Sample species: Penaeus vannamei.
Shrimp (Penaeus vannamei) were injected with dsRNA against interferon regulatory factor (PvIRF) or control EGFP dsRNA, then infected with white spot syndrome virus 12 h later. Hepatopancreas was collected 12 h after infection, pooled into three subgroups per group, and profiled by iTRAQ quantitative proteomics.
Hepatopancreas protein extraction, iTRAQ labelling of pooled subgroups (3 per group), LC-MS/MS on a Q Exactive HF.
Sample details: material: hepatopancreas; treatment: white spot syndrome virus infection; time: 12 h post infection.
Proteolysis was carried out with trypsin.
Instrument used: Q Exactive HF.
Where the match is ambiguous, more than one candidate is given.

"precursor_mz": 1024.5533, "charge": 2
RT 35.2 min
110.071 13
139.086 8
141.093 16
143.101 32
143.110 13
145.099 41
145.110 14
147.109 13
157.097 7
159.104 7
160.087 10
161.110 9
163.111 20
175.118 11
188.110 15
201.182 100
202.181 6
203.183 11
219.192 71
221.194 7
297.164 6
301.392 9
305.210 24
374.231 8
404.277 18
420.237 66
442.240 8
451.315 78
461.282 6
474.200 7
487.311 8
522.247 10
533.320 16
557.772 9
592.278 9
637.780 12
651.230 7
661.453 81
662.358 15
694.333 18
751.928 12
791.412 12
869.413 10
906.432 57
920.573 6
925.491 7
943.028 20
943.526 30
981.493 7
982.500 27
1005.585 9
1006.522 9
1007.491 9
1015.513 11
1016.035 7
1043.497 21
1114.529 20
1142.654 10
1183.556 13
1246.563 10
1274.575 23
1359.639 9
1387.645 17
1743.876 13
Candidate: (+304.21)-DLEEDHAC(+57.02)IPLK(+304.21) (confident)
Theoretical neutral mass: 2047.0870 Da
Error: +2.5 ppm
Intensity explained: 44%
Peak assignments:
- y1, 451.32
- y3, 661.45
- y7, 1142.65
- b1, 420.24
- b2, 533.32
- b3, 662.36
- b4, 791.41
- b5, 906.43
- b6, 1043.50
- b6^2, 522.25
- b7, 1114.53
- b7^2, 557.77
- b8, 1274.58
- b8^2, 637.78
- b9, 1387.65
- b9^2, 694.33
- a8, 1246.56
- a9, 1359.64
- parent-NH3^2, 1016.04
- imm H, 110.07
- intact tag, 305.21